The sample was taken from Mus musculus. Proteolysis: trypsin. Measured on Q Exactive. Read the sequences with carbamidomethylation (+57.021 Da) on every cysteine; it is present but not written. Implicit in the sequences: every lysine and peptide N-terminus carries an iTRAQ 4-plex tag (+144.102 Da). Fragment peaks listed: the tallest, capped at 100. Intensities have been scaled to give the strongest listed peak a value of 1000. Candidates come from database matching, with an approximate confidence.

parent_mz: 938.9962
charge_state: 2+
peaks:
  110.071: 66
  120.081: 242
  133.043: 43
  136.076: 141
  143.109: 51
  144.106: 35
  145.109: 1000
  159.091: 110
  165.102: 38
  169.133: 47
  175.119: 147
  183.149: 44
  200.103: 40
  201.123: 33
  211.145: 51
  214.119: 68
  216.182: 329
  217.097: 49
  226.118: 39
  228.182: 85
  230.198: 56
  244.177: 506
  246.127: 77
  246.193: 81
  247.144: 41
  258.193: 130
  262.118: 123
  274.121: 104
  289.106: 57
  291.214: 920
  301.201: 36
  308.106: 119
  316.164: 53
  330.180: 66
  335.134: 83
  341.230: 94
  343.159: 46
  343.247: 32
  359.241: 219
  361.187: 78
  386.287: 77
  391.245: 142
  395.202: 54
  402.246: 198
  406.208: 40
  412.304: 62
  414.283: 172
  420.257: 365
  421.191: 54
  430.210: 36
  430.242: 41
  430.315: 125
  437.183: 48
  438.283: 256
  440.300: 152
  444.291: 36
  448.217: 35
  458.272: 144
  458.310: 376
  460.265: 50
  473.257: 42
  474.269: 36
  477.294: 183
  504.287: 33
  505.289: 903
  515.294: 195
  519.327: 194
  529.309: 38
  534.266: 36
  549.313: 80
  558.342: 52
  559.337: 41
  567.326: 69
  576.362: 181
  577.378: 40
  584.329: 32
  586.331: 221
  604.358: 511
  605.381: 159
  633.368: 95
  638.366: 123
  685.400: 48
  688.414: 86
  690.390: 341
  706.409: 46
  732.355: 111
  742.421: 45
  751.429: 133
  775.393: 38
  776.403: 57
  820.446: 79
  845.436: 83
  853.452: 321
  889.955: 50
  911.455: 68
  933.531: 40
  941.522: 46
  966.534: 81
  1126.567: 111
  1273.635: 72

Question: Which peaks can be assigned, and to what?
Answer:
mz,ion
291.214,y_1 +K
420.257,y_2 +E
519.327,y_3 +V
633.368,y_4 +N
690.390,y_5 +G
853.452,y_6 +Y
966.534,y_7 +L
1126.567,y_8 +C
1273.635,y_9 +F
244.177,b_1 +V
391.245,b_2 +F
505.289,b_3 +N
604.358,b_4 +V
751.429,b_5 +F
911.455,b_6 +C
402.246,y_2-H2O
216.182,a_1
477.294,a_3
576.362,a_4
214.119,int. NV
246.127,int. CL-CO
247.144,int. VF
262.118,int. FN
274.121,int. CL
308.106,int. FC
335.134,int. YGN
343.159,int. NVE
361.187,int. FNV
421.191,int. FCL
437.183,int. CLY
448.217,int. LYGN
120.081,Imm-F
133.043,Imm-C(cam)
136.076,Imm-Y
145.109,cleaved tag

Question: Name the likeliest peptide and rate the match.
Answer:
* VFNVFCLYGNVEK [near certain]

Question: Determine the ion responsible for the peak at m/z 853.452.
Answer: m/z 853.452, ion y_6, the last 6 residues (YGNVEK), charge 1+.

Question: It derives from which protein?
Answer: Heterogeneous nuclear ribonucleoprotein L (Hnrnpl, Q8R081), residues 396 to 408.

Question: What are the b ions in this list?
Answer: b1, b2, b3, b4, b5 and b6.

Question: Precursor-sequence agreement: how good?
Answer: Theory gives m/z 938.9971; the error is then -1.0 ppm.